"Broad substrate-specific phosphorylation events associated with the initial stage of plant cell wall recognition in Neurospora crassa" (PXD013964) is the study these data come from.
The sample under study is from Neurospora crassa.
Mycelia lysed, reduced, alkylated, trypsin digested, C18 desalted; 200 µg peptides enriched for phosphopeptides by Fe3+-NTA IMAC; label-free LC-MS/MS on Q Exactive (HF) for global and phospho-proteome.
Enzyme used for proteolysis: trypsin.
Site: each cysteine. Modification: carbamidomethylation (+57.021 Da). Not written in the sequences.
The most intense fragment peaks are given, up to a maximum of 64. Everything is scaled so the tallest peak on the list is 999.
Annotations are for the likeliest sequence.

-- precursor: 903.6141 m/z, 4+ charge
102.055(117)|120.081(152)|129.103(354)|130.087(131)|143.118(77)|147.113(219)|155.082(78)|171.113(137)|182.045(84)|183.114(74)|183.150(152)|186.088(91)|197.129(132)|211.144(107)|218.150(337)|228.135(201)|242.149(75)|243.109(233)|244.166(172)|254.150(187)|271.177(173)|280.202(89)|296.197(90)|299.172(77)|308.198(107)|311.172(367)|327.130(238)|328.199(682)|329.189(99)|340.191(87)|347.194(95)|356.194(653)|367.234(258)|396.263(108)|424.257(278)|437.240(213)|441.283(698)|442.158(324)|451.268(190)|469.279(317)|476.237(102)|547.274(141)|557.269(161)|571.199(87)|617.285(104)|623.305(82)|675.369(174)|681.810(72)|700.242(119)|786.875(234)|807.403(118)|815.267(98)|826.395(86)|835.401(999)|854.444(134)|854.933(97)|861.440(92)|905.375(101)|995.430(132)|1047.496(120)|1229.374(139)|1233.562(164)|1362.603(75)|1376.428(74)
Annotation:
147.113 → y1
218.150 → y2
347.194 → y3
476.237 → y4
547.274 → y5
675.369 → y6
861.440 → y8
1047.496 → y10
1233.562 → y12
617.285 → y12^2+
1362.603 → y13
681.810 → y13^2+
786.875 → y15^2+
835.401 → y16^2+
557.269 → y16^3+
171.113 → b2
228.135 → b3
299.172 → b4
356.194 → b5
469.279 → b6
129.103 → y1-H2O
130.087 → y1-NH3
826.395 → y16-H2O^2+
451.268 → b6-H2O
143.118 → a2
271.177 → a4
328.199 → a5
441.283 → a6
155.082 → PG internal
183.150 → LP-CO internal
186.088 → GGA internal
211.144 → LP internal
242.149 → AGL internal
243.109 → GGAG internal
308.198 → PPL internal
327.130 → PGGD internal
437.240 → PPLE internal
442.158 → PGGDD internal
571.199 → PGGDDE internal
623.305 → PPLEGE internal
102.055 → imm E
Shortlist:
* LGGAGLPGGDDEEDS[Phospho]DDDM[Oxidation]PPLEGEGEADKAEEAK [very high, 98%]
Mods: phosphorylation on S15 and oxidation on M19; Molecular formula: C142H220N37O69PS; Share of listed intensity explained: 73%; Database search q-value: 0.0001; From protein: Heat shock protein 90-associated (hsp90a, F5HII2); Observed mass: 3610.427 Da